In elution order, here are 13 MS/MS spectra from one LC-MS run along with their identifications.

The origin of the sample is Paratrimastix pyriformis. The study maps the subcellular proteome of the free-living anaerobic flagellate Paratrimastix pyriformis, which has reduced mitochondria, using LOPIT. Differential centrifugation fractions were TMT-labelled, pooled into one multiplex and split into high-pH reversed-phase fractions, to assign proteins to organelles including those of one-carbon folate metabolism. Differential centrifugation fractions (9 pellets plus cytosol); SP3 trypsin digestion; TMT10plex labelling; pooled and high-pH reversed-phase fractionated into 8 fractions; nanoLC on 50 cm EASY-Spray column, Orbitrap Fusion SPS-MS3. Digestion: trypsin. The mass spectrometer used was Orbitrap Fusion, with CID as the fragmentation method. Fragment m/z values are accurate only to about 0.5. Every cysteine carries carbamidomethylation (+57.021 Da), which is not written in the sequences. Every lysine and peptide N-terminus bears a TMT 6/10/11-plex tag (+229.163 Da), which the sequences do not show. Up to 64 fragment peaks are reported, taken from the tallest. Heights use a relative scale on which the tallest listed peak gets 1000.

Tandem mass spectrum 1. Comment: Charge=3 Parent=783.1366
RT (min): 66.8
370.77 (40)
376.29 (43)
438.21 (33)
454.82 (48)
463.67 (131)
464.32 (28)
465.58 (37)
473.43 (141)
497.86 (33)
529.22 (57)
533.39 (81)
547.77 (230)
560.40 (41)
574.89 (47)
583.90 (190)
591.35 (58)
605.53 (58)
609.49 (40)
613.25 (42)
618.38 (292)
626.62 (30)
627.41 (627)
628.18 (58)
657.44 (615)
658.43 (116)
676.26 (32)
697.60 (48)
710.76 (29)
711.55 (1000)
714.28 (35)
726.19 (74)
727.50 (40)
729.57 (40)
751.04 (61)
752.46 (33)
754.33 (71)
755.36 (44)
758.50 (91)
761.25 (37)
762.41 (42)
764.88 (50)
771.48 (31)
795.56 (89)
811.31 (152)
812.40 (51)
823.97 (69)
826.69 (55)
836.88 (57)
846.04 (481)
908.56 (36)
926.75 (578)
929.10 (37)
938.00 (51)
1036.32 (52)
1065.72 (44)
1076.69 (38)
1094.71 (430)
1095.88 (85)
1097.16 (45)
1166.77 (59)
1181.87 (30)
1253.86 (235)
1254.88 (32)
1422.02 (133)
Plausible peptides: {"KAPAPAATSPAPATPSPK": "99%"}
Modifications: only the fixed ones; Elemental formula: C98[13C]12H182N23[15N]3O29; Bonds covered: 11 of 17; Protein: C2H2-type domain-containing protein (PAPYR_4384, A0ABQ8UMF1); Protein positions: 246-263
Annotation: y(1) at 376.29 | y(2) at 473.43 | y(3) at 560.40 | y(4) at 657.44 | y(5) at 758.50 | y(7) at 926.75 | y(7) 2+ at 463.67 | y(9) at 1094.71 | y(9) 2+ at 547.77 | y(10) at 1181.87 | y(10) 2+ at 591.35 | b(4) at 826.69 | b(6) 2+ at 497.86 | b(7) at 1065.72 | b(7) 2+ at 533.39 | b(8) at 1166.77 | b(8) 2+ at 583.90 | b(9) at 1253.86 | b(9) 2+ at 627.41 | b(11) at 1422.02 | b(11) 2+ at 711.55 | b(13) 2+ at 795.56 | y(7)-H2O at 908.56 | y(9)-H2O at 1076.69 | b(9)-H2O 2+ at 618.38 | b(12)-H2O 2+ at 751.04 | b(16)-H2O 2+ at 929.10 | a(3) at 727.50 | y(4) 13C at 658.43 | y(9) 13C at 1095.88 | b(9) 13C at 1254.88

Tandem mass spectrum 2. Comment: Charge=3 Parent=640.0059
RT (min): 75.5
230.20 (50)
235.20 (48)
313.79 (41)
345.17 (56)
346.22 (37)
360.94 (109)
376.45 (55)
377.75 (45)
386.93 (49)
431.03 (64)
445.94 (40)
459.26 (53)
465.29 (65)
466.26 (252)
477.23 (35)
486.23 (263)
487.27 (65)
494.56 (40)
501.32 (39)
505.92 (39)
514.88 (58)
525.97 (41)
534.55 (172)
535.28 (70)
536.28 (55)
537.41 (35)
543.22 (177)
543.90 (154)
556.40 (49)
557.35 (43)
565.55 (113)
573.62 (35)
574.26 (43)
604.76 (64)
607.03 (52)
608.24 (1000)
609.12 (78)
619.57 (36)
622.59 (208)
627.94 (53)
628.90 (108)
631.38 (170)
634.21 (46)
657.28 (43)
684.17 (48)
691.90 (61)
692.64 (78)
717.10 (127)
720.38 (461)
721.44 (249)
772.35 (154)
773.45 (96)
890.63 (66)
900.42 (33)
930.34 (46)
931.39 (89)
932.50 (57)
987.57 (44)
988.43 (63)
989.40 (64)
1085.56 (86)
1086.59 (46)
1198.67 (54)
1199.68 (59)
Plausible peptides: {"YYTDQQGLPHPITR": "99%"}
Modifications: only the fixed ones; Elemental formula: C84[13C]4H133N22[15N]O25; Bonds covered: 8 of 13; Protein: rRNA metabolism protein (PAPYR_4666, A0ABQ8UPC4); Protein positions: 146-159
Annotation: y(4) at 486.23 | y(6) at 720.38 | y(6) 2+ at 360.94 | y(8) at 890.63 | y(8) 2+ at 445.94 | y(11) 2+ at 631.38 | b(2) at 556.40 | b(3) at 657.28 | b(4) at 772.35 | b(5) at 900.42 | b(7) at 1085.56 | b(7) 2+ at 543.22 | b(8) at 1198.67 | b(10) 2+ at 717.10 | y(4) 13C at 487.27 | y(6) 13C at 721.44 | b(4) 13C at 773.45 | b(7) 13C at 1086.59

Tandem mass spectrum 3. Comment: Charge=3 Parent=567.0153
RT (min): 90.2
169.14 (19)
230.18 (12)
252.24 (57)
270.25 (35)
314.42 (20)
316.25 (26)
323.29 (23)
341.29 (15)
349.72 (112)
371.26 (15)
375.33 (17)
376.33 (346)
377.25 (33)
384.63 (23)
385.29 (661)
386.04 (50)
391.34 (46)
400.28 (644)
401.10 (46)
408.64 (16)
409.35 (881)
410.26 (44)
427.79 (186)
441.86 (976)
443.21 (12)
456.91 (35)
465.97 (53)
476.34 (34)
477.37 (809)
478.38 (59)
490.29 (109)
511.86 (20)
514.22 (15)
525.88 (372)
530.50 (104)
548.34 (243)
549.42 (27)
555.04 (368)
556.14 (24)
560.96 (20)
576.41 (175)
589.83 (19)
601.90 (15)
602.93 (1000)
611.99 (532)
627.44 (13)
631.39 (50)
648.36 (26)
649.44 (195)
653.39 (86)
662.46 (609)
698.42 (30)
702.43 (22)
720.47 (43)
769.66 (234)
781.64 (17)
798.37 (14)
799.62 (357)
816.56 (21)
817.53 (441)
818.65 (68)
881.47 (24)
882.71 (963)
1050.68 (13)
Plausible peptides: {"HFLAALPATATK": "99%"}
Modifications: only the fixed ones; Elemental formula: C74[13C]8H133N17[15N]2O19; Bonds covered: 9 of 11
Annotation: y(1) at 376.33 | y(2) at 477.37 | y(3) at 548.34 | y(4) at 649.44 | y(5) at 720.47 | y(6) at 817.53 | y(6) 2+ at 409.35 | y(7) 2+ at 465.97 | b(3) at 627.44 | b(3) 2+ at 314.42 | b(4) at 698.42 | b(4) 2+ at 349.72 | b(5) at 769.66 | b(5) 2+ at 385.29 | b(6) at 882.71 | b(6) 2+ at 441.86 | b(7) 2+ at 490.29 | b(8) at 1050.68 | b(8) 2+ at 525.88 | b(9) 2+ at 576.41 | b(10) 2+ at 611.99 | b(11) 2+ at 662.46 | y(3)-H2O at 530.50 | y(4)-H2O at 631.39 | y(5)-H2O at 702.43 | y(7)-H2O 2+ at 456.91 | b(10)-H2O 2+ at 602.93 | b(11)-H2O 2+ at 653.39 | y(1) 13C at 377.25 | y(2) 13C at 478.38 | y(3) 13C at 549.42 | y(6) 13C at 818.65

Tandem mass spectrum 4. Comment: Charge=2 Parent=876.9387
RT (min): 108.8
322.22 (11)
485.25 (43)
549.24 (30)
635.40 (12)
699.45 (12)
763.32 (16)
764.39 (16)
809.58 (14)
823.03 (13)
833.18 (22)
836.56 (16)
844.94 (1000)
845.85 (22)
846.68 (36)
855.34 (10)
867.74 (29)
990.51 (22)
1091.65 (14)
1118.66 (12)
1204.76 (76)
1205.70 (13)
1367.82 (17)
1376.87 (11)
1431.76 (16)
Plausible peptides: {"M[+15.9949]GDITPEELAEFR": "90%"}
Modifications: oxidation on M1; Elemental formula: C73[13C]4H122N17[15N]O26S; Bonds covered: 4 of 12; Protein: Alpha-actinin A (PAPYR_10900, A0ABQ8U4V7); Protein positions: 1416-1428
Annotation: y(2) at 322.22 | y(5) at 635.40 | y(8) at 990.51 | y(10) at 1204.76 | b(3) at 549.24 | b(8) at 1118.66 | b(11) at 1431.76 | y(10) 13C at 1205.70

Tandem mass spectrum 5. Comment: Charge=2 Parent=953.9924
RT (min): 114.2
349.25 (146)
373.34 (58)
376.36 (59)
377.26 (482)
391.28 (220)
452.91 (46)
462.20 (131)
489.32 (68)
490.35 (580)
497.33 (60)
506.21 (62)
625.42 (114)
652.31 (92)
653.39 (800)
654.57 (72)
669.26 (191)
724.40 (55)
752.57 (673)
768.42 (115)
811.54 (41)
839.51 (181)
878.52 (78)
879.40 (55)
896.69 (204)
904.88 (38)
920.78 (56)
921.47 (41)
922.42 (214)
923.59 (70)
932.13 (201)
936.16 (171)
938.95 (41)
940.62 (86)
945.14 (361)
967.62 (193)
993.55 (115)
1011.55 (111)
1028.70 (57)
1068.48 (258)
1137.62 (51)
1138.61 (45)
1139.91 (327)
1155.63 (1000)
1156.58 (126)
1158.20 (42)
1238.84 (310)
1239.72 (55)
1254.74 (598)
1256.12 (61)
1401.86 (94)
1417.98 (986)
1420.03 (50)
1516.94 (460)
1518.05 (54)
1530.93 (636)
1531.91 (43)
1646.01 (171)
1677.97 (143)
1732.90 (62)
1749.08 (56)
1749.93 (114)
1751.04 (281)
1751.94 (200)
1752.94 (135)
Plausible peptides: {"FIYVSTAQVYDESR": "99%"}
Modifications: only the fixed ones; Elemental formula: C84[13C]4H132N19[15N]O27; Bonds covered: 13 of 13; Protein: NAD-dependent epimerase/dehydratase family protein (PAPYR_2414, A0ABQ8USP5); Protein positions: 5655-5668
Annotation: y(3) at 391.28 | y(4) at 506.21 | y(5) at 669.26 | y(6) at 768.42 | y(7) at 896.69 | y(8) at 967.62 | y(9) at 1068.48 | y(10) at 1155.63 | y(11) at 1254.74 | y(12) at 1417.98 | y(13) at 1530.93 | b(1) at 377.26 | b(2) at 490.35 | b(3) at 653.39 | b(4) at 752.57 | b(5) at 839.51 | b(6) at 940.62 | b(7) at 1011.55 | b(8) at 1139.91 | b(9) at 1238.84 | b(10) at 1401.86 | b(11) at 1516.94 | b(12) at 1646.01 | b(13) at 1732.90 | y(3)-H2O at 373.34 | y(4)-NH3 at 489.32 | y(5)-NH3 at 652.31 | y(7)-H2O at 878.52 | y(10)-H2O at 1137.62 | b(6)-H2O at 922.42 | b(7)-H2O at 993.55 | a(1) at 349.25 | a(3) at 625.42 | a(4) at 724.40 | a(5) at 811.54 | precursor-H2O 2+ at 945.14 | b(3) 13C at 654.57 | y(7)-H2O 13C at 879.40 | b(6)-H2O 13C at 923.59 | y(10) 13C at 1156.58 | b(9) 13C at 1239.72 | b(11) 13C at 1518.05 | y(13) 13C at 1531.91

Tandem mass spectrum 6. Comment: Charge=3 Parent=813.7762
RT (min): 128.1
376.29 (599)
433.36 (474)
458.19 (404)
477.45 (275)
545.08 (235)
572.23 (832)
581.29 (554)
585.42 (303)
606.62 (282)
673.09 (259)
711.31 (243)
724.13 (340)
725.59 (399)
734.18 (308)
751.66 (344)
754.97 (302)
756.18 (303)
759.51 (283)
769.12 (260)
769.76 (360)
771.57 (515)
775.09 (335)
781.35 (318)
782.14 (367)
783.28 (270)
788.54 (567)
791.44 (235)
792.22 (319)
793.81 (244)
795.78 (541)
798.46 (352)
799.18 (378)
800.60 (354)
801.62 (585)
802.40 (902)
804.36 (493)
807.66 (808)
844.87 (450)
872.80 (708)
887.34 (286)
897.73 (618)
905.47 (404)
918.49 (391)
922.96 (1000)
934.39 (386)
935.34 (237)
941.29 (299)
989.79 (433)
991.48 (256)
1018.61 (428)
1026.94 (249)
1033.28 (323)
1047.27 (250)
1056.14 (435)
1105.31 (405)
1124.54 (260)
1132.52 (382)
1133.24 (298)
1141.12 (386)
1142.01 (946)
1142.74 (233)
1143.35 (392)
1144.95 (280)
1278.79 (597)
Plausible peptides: {"VEGAFATIM[+15.9949]EWANEIKR": "85%"}
Modifications: oxidation on M9; Elemental formula: C104[13C]8H177N25[15N]2O31S; Bonds covered: 6 of 16; Protein: Pyruvate, phosphate dikinase (PPDK, A0SNX6); Protein positions: 512-528
Annotation: y(9) 2+ at 711.31 | y(15) 2+ at 991.48 | y(16) 2+ at 1056.14 | b(2) at 458.19 | b(6) at 804.36 | b(7) at 905.47 | b(8) at 1018.61 | b(16) 2+ at 1133.24 | y(16)-H2O 2+ at 1047.27 | b(7)-H2O at 887.34 | b(16)-NH3 2+ or b(16)-H2O 2+ at 1124.54

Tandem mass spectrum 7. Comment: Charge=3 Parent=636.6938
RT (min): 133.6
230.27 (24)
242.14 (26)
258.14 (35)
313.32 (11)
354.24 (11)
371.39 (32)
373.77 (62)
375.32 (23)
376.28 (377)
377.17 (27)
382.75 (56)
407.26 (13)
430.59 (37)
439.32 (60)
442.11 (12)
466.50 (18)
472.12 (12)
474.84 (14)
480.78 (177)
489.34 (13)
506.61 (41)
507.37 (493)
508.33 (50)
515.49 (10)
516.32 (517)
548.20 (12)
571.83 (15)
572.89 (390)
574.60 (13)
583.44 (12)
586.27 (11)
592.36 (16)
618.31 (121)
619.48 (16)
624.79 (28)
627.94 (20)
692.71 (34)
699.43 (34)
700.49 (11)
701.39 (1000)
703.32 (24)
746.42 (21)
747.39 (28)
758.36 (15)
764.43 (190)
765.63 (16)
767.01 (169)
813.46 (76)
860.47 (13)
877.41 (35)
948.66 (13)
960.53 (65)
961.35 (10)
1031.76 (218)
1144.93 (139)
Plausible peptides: {"LENINFALQEMK": "99%"}
Modifications: only the fixed ones; Elemental formula: C80[13C]8H144N18[15N]2O24S; Bonds covered: 7 of 11; Protein: Alpha-actinin A (PAPYR_10900, A0ABQ8U4V7); Protein positions: 72-83
Annotation: y(1) at 376.28 | y(2) at 507.37 | y(4) at 764.43 | y(4) 2+ at 382.75 | y(5) at 877.41 | y(5) 2+ at 439.32 | b(4) at 699.43 | b(5) at 813.46 | b(6) at 960.53 | b(6) 2+ at 480.78 | b(7) at 1031.76 | b(7) 2+ at 516.32 | b(8) 2+ at 572.89 | b(10) 2+ at 701.39 | b(11) 2+ at 767.01 | y(3)-H2O at 618.31 | y(4)-H2O at 746.42 | y(4)-NH3 at 747.39 | b(9)-H2O 2+ at 627.94 | y(1) 13C at 377.17 | y(2) 13C at 508.33 | y(3)-H2O 13C at 619.48 | b(4) 13C at 700.49 | y(4) 13C at 765.63 | b(6) 13C at 961.35

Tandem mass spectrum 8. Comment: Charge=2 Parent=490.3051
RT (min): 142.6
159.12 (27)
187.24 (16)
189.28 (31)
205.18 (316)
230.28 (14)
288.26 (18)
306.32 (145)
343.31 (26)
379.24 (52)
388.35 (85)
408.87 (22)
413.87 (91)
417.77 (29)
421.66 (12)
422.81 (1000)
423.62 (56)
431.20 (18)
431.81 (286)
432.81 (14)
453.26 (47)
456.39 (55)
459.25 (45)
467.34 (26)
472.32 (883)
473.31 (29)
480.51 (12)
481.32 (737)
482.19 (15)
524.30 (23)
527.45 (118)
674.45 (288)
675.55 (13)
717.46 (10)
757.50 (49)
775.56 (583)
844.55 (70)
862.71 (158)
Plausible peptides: {"LIAFTSV": "99%"}
Modifications: only the fixed ones; Elemental formula: C44[13C]4H79N8[15N]O12; Bonds covered: 6 of 6; Protein: DOMON domain-containing protein (PAPYR_83, A0ABQ8UWN4); Protein positions: 272-278
Annotation: y(2) at 205.18 | y(3) at 306.32 | y(4) at 453.26 | y(5) at 524.30 | b(1) at 343.31 | b(2) at 456.39 | b(3) at 527.45 | b(4) at 674.45 | b(5) at 775.56 | b(6) at 862.71 | b(5)-H2O at 757.50 | b(6)-H2O at 844.55 | precursor-H2O 2+ at 481.32 | b(4) 13C at 675.55

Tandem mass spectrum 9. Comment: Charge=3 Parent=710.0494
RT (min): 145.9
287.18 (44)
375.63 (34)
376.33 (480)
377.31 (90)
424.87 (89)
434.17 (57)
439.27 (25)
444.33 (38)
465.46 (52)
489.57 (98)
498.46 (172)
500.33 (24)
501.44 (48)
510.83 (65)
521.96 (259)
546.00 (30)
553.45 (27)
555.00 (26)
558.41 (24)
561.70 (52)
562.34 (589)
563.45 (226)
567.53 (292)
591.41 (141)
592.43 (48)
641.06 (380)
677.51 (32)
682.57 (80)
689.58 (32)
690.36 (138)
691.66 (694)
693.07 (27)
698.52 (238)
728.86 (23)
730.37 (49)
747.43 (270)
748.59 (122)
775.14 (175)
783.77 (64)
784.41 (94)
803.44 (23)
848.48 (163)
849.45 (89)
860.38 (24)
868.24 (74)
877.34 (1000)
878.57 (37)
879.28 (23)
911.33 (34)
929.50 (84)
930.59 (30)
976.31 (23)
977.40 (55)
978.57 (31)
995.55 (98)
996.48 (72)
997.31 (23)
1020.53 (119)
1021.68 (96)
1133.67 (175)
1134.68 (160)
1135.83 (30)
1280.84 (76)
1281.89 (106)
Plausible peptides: {"LTFPDGCIFTGQWK": "99%"}
Modifications: only the fixed ones; Elemental formula: C94[13C]8H152N20[15N]2O25S; Bonds covered: 11 of 13; Protein: Phosphatidylinositol-4-phosphate 5-kinase (PAPYR_4355, A0ABQ8UMC9); Protein positions: 311-324
Annotation: y(1) at 376.33 | y(2) at 562.34 | y(3) at 690.36 | y(4) at 747.43 | y(5) at 848.48 | y(5) 2+ at 424.87 | y(6) at 995.55 | y(6) 2+ at 498.46 | y(7) 2+ at 555.00 | b(2) at 444.33 | b(3) at 591.41 | b(5) at 803.44 | b(6) at 860.38 | b(7) at 1020.53 | b(7) 2+ at 510.83 | b(8) at 1133.67 | b(8) 2+ at 567.53 | b(9) 2+ at 641.06 | b(10) 2+ at 691.66 | b(13) 2+ at 877.34 | y(4)-NH3 at 730.37 | b(8)-H2O 2+ at 558.41 | b(10)-H2O 2+ at 682.57 | b(12)-H2O 2+ at 775.14 | y(1) 13C at 377.31 | y(2) 13C at 563.45 | b(3) 13C at 592.43 | y(4) 13C at 748.59 | y(5) 13C at 849.45 | y(6) 13C at 996.48 | b(7) 13C at 1021.68

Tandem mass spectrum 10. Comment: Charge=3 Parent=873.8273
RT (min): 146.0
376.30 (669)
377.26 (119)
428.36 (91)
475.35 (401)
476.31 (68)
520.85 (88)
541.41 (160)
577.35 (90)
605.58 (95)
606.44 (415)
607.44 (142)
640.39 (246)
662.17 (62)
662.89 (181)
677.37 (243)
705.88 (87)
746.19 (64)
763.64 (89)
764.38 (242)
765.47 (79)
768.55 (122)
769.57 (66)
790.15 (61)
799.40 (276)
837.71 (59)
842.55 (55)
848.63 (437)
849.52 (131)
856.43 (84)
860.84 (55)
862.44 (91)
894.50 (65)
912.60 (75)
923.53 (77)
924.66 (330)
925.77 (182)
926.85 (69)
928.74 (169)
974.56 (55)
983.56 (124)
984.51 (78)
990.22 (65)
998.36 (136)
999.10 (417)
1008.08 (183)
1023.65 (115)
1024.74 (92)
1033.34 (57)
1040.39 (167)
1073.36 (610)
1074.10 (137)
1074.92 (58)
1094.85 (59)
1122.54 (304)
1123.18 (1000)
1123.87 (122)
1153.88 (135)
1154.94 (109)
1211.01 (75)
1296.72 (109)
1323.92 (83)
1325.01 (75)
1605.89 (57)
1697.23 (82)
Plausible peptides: {"VVIVGAGSAGLGISDAVCSAMVK": "99%"}
Modifications: only the fixed ones; Elemental formula: C108[13C]8H201N27[15N]2O34S2; Bonds covered: 17 of 22; Protein: Malic enzyme (PAPYR_8487, A0ABQ8UD51); Protein positions: 229-251
Annotation: y(1) at 376.30 | y(2) at 475.35 | y(3) at 606.44 | y(4) at 677.37 | y(5) at 764.38 | y(6) at 924.66 | y(7) at 1023.65 | y(8) at 1094.85 | y(10) at 1296.72 | y(20) 2+ at 1040.39 | b(2) at 428.36 | b(3) at 541.41 | b(4) at 640.39 | b(6) at 768.55 | b(8) at 912.60 | b(9) at 983.56 | b(10) 2+ at 520.85 | b(11) at 1153.88 | b(11) 2+ at 577.35 | b(13) at 1323.92 | b(13) 2+ at 662.89 | b(15) 2+ at 763.64 | b(16) 2+ at 799.40 | b(17) 2+ at 848.63 | b(18) 2+ at 928.74 | b(21) 2+ at 1073.36 | b(22) 2+ at 1122.54 | b(8)-H2O at 894.50 | y(9) 2+ or b(12) 2+ at 605.58 | y(1) 13C at 377.26 | y(2) 13C at 476.31 | y(3) 13C at 607.44 | y(5) 13C at 765.47 | b(6) 13C at 769.57 | y(6) 13C at 925.77 | b(9) 13C at 984.51 | y(7) 13C at 1024.74 | b(11) 13C at 1154.94 | b(13) 13C at 1325.01

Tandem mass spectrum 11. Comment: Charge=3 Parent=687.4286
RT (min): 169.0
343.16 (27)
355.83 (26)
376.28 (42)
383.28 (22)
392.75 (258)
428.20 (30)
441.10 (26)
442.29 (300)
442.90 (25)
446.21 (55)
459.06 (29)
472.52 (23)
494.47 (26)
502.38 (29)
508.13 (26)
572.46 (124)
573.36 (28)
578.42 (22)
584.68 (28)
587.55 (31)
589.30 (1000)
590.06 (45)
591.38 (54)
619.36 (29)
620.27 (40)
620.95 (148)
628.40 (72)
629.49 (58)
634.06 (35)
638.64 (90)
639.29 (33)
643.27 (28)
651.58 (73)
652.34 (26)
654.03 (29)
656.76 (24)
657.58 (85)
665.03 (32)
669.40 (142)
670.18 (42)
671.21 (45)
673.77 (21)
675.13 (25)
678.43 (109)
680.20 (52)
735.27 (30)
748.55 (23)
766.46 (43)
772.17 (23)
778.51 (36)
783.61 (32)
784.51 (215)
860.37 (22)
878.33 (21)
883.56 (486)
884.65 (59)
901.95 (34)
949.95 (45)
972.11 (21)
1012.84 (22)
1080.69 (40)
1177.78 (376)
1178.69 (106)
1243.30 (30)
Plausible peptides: {"LSAALVVPPPISLGLLDR": "90%"}
Modifications: only the fixed ones; Elemental formula: C93[13C]4H167N22[15N]O25; Bonds covered: 4 of 17; Protein: Uncharacterized protein (PAPYR_5637, A0ABQ8UMV8); Protein positions: 264-281
Annotation: y(10) at 1080.69 | y(11) at 1177.78 | y(11) 2+ at 589.30 | y(12) 2+ at 638.64 | b(4) at 572.46 | b(6) at 784.51 | b(6) 2+ at 392.75 | b(7) at 883.56 | b(7) 2+ at 442.29 | y(6)-NH3 at 669.40 | a(5) at 657.58 | b(7) 13C at 884.65 | y(11) 13C at 1178.69

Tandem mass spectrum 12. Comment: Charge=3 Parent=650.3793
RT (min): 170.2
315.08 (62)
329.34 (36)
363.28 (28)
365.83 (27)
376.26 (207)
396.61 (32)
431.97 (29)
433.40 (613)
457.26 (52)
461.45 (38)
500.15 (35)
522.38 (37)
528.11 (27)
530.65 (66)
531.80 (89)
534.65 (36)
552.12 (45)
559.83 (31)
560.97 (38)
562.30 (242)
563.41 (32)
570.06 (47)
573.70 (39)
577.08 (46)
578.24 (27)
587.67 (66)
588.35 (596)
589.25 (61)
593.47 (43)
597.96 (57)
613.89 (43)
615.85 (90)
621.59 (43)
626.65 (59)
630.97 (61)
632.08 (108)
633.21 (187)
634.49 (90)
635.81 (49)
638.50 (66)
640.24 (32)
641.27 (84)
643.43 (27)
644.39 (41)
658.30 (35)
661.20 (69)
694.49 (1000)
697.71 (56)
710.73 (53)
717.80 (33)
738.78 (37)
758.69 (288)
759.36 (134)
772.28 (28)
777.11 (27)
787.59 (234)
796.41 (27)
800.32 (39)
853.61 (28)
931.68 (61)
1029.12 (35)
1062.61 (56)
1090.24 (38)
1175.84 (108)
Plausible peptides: {"LCLESVMLLVEGK": "99%"}
Modifications: only the fixed ones; Elemental formula: C81[13C]8H155N17[15N]2O24S2; Bonds covered: 6 of 12; Protein: Dynein heavy chain, cytoplasmic (PAPYR_1884, A0ABQ8UVI2); Protein positions: 3380-3392
Annotation: y(1) at 376.26 | y(2) at 433.40 | y(3) at 562.30 | b(6) at 931.68 | b(7) at 1062.61 | b(7) 2+ at 531.80 | b(8) at 1175.84 | b(10) 2+ at 694.49 | b(11) 2+ at 758.69 | b(12) 2+ at 787.59 | y(4)-H2O at 643.43 | b(8) 2+ or a(3) at 588.35 | y(3) 13C at 563.41

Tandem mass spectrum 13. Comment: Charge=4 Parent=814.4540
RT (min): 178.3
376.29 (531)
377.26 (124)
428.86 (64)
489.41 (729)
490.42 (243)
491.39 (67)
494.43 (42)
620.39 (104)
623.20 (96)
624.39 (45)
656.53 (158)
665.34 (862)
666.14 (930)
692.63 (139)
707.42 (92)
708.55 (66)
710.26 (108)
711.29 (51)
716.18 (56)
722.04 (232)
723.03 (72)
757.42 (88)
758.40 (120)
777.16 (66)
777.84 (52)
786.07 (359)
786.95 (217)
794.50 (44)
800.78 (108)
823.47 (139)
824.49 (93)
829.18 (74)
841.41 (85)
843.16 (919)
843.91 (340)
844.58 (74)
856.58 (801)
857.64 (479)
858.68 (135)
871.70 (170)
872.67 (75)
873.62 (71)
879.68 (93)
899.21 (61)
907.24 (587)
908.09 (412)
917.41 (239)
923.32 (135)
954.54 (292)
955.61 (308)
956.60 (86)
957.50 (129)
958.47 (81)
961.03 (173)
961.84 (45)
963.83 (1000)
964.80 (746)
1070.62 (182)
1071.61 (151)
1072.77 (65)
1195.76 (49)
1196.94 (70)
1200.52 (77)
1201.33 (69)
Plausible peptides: {"FIGPLVPM[+15.9949]LDENLGALPPAVEESMLK": "99%"}
Modifications: oxidation on M8; Elemental formula: C143[13C]8H246N30[15N]2O42S2; Bonds covered: 10 of 25; Protein: Ubiquitinconjugating enzyme subfamily protein (PAPYR_6789, A0ABQ8UK41); Protein positions: 458-483
Annotation: y(1) at 376.29 | y(2) at 489.41 | y(3) at 620.39 | y(4) at 707.42 | y(11) 2+ at 722.04 | y(13) 2+ at 786.07 | b(5) at 757.42 | b(6) at 856.58 | b(14) 2+ at 871.70 | b(15) 2+ at 907.24 | b(16) 2+ at 963.83 | y(13)-H2O 2+ at 777.16 | b(9)-H2O at 1195.76 | b(16)-H2O 2+ at 954.54 | y(10) 2+ or b(10) 2+ at 665.34 | b(6) 13C at 857.64